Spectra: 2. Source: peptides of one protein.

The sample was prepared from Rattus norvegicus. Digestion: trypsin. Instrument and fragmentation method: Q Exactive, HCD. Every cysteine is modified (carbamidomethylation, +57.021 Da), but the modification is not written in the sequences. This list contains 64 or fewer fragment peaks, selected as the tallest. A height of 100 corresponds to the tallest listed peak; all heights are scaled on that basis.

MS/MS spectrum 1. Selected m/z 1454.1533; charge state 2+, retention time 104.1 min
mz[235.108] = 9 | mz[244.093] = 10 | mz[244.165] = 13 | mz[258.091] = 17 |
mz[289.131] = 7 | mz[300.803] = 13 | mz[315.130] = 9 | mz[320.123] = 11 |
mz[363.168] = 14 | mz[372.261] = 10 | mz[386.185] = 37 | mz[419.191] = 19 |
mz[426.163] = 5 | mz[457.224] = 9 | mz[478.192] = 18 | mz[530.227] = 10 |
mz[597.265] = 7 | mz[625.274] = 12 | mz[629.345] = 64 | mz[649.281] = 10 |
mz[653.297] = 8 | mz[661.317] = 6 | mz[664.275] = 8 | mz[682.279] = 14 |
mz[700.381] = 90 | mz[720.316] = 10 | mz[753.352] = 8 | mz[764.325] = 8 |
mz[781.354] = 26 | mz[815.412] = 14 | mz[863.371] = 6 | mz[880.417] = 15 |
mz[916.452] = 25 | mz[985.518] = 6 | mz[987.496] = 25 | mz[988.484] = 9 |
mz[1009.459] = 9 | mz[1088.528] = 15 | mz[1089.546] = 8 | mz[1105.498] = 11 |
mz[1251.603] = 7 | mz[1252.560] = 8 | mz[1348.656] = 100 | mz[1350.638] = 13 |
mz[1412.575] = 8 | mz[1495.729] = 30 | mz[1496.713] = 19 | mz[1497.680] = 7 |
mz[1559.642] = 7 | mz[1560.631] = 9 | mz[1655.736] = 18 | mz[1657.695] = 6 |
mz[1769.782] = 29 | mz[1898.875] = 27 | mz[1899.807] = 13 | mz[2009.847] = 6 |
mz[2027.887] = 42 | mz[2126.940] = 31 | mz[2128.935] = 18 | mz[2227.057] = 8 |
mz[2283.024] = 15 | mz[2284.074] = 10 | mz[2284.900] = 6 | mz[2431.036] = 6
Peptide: YAQDFGVVEENCFPYTATDAPCKPK, near certain
Assignments:
- b2+, 235.108
- internal-QD, 244.093
- y2+, 244.165
- internal-PC, 258.091
- internal-CK, 289.131
- internal-AQD, 315.130
- internal-DFG, 320.123
- b3+, 363.168
- y3+, 372.261
- internal-PCK, 386.185
- internal-DFGV, 419.191
- internal-APCK, 457.224
- b4+, 478.192
- a5+, 597.265
- b5+, 625.274
- y5+, 629.345
- internal-PYTATD, 649.281
- b6-H2O+, 664.275
- b6+, 682.279
- y6+, 700.381
- a7+, 753.352
- b7-NH3+, 764.325
- b7+, 781.354
- y7+, 815.412
- b8+, 880.417
- y8+, 916.452
- y9+, 987.496
- b9+, 1009.459
- y10+, 1088.528
- y11+, 1251.603
- b11+, 1252.560
- y12+, 1348.656
- b12+, 1412.575
- y13+, 1495.729
- b13+, 1559.642
- y14+, 1655.736
- y15+, 1769.782
- y16+, 1898.875
- y17-H2O+, 2009.847
- y17+, 2027.887
- y18+, 2126.940
- y20+, 2283.024

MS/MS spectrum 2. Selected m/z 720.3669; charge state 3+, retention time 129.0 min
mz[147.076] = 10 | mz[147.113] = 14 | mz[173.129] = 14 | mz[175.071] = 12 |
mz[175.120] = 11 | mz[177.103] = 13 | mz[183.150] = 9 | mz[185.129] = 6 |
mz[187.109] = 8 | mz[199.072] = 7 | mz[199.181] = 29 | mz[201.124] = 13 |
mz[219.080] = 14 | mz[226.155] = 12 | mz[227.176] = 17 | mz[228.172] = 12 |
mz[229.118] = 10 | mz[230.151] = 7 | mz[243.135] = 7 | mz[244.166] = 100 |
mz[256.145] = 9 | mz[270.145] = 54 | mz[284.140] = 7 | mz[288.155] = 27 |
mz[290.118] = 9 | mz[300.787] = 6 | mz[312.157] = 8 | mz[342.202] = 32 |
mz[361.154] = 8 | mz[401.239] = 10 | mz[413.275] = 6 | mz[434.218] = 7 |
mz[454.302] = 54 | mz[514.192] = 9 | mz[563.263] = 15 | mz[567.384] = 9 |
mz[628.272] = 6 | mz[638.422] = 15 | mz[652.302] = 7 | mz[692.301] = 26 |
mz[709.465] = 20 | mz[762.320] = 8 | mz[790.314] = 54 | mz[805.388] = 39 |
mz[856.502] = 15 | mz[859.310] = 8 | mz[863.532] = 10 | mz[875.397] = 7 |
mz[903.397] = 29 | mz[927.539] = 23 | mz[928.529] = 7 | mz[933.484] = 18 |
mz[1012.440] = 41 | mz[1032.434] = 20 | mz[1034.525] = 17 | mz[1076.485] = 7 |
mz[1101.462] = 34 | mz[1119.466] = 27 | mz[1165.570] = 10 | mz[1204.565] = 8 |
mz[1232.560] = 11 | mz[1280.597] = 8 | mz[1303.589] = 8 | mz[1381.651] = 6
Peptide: RGTDECAIESIAM[Oxidation]AAIPIPK, near certain
Assignments:
- y1+, 147.113
- internal-SI-CO, 173.129
- internal-AI, 185.129
- internal-SI, 201.124
- internal-AM[Oxidation], 219.080
- y2-H2O+, 226.155
- internal-IE, 243.135
- y2+, 244.166
- internal-AM[Oxidation]A, 290.118
- internal-AM[Oxidation]AA, 361.154
- y4+, 454.302
- y5+, 567.384
- y6+, 638.422
- b12++, 652.302
- y7+, 709.465
- a7+, 762.320
- b7+, 790.314
- y8+, 856.502
- y9-CH4SO+, 863.532
- b8+, 903.397
- y9+, 927.539
- b9+, 1032.434
- b10-H2O+, 1101.462
- b10+, 1119.466
- a11+, 1204.565
- b11+, 1232.560
- b12+, 1303.589
Probably mixed in: SSILLDVKPWDDETDMTKLEECVR, 4+, precursor 720.60. Ions: b2+ 175.071, y1+ 175.120, b3+ 288.155, b4+ 401.239, y3+ 434.218, y4+ 563.263, y5+ 692.301, y6+ 805.388, y7+ 933.484, y8+ 1034.525, y9+ 1165.570, y10+ 1280.597, y11+ 1381.651

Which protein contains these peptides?
Dipeptidyl peptidase 1 (Ctsc, P80067).

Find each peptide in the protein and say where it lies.
YAQDFGVVEENCFPYTATDAPCKPK (309-333), RGTDECAIESIAMAAIPIPK (442-461).

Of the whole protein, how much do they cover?
The coverage comes to 45 of 462 residues, or 10%.